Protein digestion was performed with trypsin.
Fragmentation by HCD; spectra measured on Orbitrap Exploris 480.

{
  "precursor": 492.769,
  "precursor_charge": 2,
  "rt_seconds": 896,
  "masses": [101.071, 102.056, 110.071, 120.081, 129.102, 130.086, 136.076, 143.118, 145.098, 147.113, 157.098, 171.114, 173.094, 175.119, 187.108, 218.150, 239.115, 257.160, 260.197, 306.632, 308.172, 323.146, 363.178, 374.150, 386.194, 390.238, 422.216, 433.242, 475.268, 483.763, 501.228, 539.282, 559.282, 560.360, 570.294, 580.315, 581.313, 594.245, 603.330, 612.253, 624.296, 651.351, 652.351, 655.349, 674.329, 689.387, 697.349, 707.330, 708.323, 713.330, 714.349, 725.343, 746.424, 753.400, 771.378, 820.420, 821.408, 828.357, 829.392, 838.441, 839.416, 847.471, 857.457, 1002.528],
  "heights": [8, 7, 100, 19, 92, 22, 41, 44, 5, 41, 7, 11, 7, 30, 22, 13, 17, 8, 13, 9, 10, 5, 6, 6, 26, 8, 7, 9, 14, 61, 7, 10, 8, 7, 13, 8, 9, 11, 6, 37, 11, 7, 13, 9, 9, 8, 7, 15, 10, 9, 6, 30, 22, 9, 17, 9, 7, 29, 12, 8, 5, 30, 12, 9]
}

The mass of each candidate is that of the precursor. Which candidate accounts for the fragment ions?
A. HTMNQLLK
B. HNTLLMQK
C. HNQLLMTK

Which one? A, HTMNQLLK.

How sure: secure, 98%
Assignments: imm Q 101.071, imm H 110.071, y1-H2O 129.102, y1-NH3 130.086, y1 147.113, b2 239.115, y2 260.197, b5^2 306.632, b6^2 363.178, int(MNQ) 374.150, precursor-H2O^2 483.763, b5-H2O 594.245, b5 612.253, a6 697.349, b6-H2O 707.330, b6 725.343, y6 746.424, b7-H2O 820.420, y7 847.471